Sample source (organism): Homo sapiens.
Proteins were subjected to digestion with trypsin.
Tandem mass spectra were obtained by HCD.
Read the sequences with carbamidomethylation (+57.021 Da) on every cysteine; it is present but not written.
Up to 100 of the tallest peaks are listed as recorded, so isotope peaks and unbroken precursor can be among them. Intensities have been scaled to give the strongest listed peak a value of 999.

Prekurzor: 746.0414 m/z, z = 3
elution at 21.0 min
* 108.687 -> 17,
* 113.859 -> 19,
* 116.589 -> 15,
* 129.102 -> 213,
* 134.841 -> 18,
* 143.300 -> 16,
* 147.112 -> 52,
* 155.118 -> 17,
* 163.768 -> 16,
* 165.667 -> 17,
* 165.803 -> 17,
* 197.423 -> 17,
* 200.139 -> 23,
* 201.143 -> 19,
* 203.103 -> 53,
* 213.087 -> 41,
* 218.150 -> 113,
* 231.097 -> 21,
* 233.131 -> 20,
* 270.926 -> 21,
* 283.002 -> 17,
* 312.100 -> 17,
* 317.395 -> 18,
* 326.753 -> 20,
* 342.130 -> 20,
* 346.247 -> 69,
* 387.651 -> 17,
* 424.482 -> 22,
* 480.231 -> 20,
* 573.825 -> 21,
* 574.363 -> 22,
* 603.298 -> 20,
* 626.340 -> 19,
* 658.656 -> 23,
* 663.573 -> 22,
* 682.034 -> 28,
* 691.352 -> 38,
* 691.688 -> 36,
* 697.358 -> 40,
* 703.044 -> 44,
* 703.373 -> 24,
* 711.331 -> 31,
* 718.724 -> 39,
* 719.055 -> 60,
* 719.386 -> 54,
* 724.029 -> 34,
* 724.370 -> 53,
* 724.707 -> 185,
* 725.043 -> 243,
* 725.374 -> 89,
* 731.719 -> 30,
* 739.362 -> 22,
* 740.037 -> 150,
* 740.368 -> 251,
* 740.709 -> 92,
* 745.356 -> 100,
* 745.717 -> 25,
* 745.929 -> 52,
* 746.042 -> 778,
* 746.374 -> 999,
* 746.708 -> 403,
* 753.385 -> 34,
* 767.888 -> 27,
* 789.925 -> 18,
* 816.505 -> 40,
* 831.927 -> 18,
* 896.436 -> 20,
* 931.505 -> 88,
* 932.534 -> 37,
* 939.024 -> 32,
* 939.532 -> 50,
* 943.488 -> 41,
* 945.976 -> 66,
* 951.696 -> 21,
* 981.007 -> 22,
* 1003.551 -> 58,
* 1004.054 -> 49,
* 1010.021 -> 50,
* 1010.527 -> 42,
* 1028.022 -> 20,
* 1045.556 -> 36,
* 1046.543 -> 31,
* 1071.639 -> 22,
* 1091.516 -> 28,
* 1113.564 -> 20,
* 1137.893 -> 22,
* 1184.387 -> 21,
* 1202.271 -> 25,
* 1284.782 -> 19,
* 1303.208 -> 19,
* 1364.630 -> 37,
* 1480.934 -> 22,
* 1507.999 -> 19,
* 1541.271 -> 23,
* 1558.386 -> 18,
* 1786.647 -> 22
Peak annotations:
  129.102 y1-H2O
  147.112 y1
  200.139 y2-H2O
  203.103 a2
  213.087 b2-H2O
  218.150 y2
  231.097 b2
  342.130 b3-H2O
  346.247 y3
  573.825 y10++
  574.363 y5
  724.707 parent-CH4SO+++
  725.043 parent-CH4SO+++ M+1
  725.374 parent-CH4SO+++ M+2
  740.037 parent-H2O+++
  740.368 parent-NH3+++
  740.709 parent-NH3+++ M+1
  746.042 parent+++
  746.374 parent+++ M+1
  746.708 parent+++ M+2
  931.505 y8
Possible identities:
  ETEGLRQEM[+15.9949]SKDLEEVKAK (prob. 90%)
PTMs: oxidation on M9
Chemical formula: C92H158N26O36S
Monoisotopic mass: 2235.1053 Da
Intensity explained: 64%
Bond coverage: 7 of 18
Species: Homo sapiens